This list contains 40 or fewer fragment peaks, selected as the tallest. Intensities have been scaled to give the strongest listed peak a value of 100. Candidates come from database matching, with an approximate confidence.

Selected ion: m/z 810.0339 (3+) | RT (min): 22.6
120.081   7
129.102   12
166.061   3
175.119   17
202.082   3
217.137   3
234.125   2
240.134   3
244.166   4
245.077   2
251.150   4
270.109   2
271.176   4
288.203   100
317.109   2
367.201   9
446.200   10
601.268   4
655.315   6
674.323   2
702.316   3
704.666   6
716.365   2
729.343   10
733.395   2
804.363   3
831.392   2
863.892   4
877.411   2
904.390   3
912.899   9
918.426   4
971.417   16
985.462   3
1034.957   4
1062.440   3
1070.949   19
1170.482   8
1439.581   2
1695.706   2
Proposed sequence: SNDQRTPGDFGGNFSDSSRDIR, 0.90
PTMs: none
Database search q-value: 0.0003
Order not shown by the fragments: S1-N2, Q4-R5, P7-D9, F10-D16, S17-D20
Fragment matches: 175.119 = y1; 288.203 = y2; 733.395 = y6; 367.201 = y6(2+); 729.343 = y13(2+); 863.892 = y16(2+); 704.666 = y19(3+); 202.082 = b2; 317.109 = b3; 601.268 = b5; 702.316 = b6; 971.417 = b9; 1695.706 = b16; 1070.949 = b20(2+); 271.176 = y2-17; 716.365 = y6-17; 831.392 = y7-17; 918.426 = y8-17; 1062.440 = b20-17(2+); 674.323 = a6; 804.363 = prec-17(3+); 270.109 = int. PGD; 446.200 = int. DSSR; 120.081 = imm F

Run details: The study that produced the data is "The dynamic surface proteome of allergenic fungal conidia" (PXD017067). Conditions of this sample: organism: Alternaria alternata; material: resting conidia. The digesting enzyme was trypsin. The experiment used Q Exactive as its mass spectrometer.